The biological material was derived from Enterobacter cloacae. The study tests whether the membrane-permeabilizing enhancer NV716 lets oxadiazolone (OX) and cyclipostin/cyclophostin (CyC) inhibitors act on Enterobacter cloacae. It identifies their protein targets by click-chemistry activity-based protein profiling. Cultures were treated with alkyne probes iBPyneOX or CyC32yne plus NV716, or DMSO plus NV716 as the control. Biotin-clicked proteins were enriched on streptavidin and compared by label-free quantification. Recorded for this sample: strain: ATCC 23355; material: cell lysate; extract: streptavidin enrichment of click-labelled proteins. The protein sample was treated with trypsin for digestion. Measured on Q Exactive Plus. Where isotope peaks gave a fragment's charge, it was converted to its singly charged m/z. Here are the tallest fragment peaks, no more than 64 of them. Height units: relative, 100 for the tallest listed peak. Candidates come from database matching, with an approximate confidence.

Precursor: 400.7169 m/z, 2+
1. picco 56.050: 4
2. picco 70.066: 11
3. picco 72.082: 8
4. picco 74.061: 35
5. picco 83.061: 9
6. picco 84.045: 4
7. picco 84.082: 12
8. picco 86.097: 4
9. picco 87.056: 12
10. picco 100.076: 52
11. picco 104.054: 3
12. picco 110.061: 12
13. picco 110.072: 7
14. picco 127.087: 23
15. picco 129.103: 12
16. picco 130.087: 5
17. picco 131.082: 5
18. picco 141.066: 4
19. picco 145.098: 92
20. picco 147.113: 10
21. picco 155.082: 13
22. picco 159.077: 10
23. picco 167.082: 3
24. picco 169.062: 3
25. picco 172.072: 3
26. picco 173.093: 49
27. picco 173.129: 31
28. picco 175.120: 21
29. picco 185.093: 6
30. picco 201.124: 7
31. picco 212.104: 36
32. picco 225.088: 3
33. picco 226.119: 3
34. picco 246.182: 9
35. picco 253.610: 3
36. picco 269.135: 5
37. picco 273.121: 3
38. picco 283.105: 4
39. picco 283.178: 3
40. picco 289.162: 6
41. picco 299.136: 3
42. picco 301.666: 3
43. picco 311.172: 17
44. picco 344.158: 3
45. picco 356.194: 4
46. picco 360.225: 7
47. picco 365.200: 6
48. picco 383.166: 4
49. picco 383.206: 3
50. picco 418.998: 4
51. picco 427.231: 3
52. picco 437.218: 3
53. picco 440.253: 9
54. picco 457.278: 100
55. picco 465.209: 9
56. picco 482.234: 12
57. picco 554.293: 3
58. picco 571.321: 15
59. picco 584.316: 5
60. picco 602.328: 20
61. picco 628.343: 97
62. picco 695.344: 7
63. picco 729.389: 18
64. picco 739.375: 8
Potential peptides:
1) ATGNPNVK | 0.99
Modified residues: none | Molecular formula: C33H57N11O12 | Precursor mass error: +0.5 ppm | Bond coverage: 7 of 7 | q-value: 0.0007 | Residues the ladder does not order: none
Annotation:
* 457.28 = y4
* 628.34 = y6
* 145.10 = a2
* 173.09 = b2
* 212.10 = b3-H2O
* 74.06 = immonium T
* 729.39 = y7
* 311.17 = int. PNV
* 571.32 = y5
* 155.08 = b2-H2O
* 87.06 = immonium N
* 84.08 = immonium K-NH3
* 129.10 = y1-H2O
* 70.07 = immonium P
* 147.11 = y1
* 159.08 = int. TG
* 440.25 = y4-NH3
* 246.18 = y2
* 72.08 = immonium V
* 360.23 = y3
* 365.20 = y7^2
* 130.09 = y1-NH3
* 131.08 = int. TG-CO
* 141.07 = int. TG-H2O
* 356.19 = y7-H2O^2
* 383.17 = int. GNPN
* 172.07 = int. GN
* 344.16 = b4
* 273.12 = int. TGN
* 554.29 = y5-NH3